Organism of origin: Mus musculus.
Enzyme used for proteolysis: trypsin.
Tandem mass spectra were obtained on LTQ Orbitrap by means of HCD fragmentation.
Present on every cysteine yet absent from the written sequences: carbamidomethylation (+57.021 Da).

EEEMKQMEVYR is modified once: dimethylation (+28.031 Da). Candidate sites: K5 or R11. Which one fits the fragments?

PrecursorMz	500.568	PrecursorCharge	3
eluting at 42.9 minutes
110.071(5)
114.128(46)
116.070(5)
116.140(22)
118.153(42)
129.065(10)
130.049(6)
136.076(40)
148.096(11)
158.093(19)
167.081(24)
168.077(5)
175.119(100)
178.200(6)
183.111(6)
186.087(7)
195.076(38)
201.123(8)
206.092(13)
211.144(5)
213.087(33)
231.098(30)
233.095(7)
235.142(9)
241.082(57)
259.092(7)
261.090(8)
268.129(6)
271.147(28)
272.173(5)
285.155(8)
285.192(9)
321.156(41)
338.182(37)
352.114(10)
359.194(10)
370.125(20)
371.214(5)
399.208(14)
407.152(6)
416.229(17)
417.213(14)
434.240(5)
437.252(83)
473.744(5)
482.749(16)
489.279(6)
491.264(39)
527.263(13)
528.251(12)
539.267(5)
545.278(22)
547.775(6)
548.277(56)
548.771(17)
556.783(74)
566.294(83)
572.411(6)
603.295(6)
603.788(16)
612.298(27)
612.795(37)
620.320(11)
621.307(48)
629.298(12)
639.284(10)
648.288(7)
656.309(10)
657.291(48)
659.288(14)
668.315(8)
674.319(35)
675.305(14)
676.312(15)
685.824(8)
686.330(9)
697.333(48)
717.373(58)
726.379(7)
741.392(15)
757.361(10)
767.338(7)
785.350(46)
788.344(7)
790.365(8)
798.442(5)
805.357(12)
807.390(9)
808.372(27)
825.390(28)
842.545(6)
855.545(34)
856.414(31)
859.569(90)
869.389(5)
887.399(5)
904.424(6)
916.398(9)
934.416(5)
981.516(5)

The evidence from y1 at 175.119, y3 at 437.252 and y4 at 566.294 fits K5 and not R11. The position is K5, as in EEEMK(+28.03)QMEVYR.

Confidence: 0.90
Peak annotations: 136.076 -> imm. Y, 158.093 -> y1-NH3, 175.119 -> y1, 231.098 -> a2, 233.095 -> EM-CO internal, 241.082 -> b2-H2O, 259.092 -> b2, 261.090 -> EM internal, 285.192 -> K(+28.03)Q internal, 321.156 -> y2-NH3, 338.182 -> y2, 370.125 -> b3-H2O, 416.229 -> MK(+28.03)Q internal, 437.252 -> y3, 482.749 -> y7-NH3^2+, 491.264 -> y7^2+, 545.278 -> EMK(+28.03)Q internal, 547.775 -> y8-H2O^2+, 548.277 -> y4-H2O, 556.783 -> y8^2+, 566.294 -> y4, 612.298 -> y9-H2O^2+, 612.795 -> y9-NH3^2+, 621.307 -> y9^2+, 657.291 -> b5-H2O, 675.305 -> b5, 685.824 -> y10^2+, 686.330 -> y10^2+ iso1, 697.333 -> y5, 785.350 -> b6-H2O, 807.390 -> y6-H2O, 808.372 -> y6-NH3, 825.390 -> y6, 916.398 -> b7-H2O, 981.516 -> y7